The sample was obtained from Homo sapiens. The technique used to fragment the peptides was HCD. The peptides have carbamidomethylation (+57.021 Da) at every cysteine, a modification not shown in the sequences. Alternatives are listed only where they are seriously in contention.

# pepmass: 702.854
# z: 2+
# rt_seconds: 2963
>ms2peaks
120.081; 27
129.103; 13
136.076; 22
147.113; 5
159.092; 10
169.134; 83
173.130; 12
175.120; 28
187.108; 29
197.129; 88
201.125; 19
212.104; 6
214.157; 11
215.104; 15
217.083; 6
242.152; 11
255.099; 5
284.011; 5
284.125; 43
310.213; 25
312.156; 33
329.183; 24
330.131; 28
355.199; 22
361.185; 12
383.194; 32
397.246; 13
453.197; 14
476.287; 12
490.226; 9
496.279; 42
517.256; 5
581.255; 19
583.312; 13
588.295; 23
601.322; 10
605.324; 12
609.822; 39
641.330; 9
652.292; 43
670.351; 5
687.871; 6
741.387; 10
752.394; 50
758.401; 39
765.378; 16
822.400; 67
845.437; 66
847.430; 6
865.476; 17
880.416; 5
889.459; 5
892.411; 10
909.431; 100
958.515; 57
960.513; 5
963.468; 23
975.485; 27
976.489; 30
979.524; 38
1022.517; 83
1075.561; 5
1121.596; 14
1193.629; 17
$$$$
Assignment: ADPVLSGLAQMM(ox)R
Probability correct: 0.55
Other candidates: ADPVLSGLAQM(ox)MR (0.45)
Species: Homo sapiens
Ion assignments, taking the likeliest candidate: 175.12 y1+, 242.15 internal-GLA, 284.13 b3+, 310.21 internal-PVL, 312.16 internal-DPV, 329.18 internal-SGLA, 355.20 a4+, 383.19 b4+, 397.25 internal-PVLS, 453.20 y3+, 496.28 b5+, 517.26 y4-CH4SO+, 581.26 y4+, 583.31 b6+, 588.30 y5-CH4SO+, 609.82 y11++, 652.29 y5+, 758.40 y7-CH4SO+, 765.38 y6+, 822.40 y7+, 845.44 y8-CH4SO+, 892.41 y8-NH3+, 909.43 y8+, 958.52 y9-CH4SO+, 1022.52 y9+, 1121.60 y10+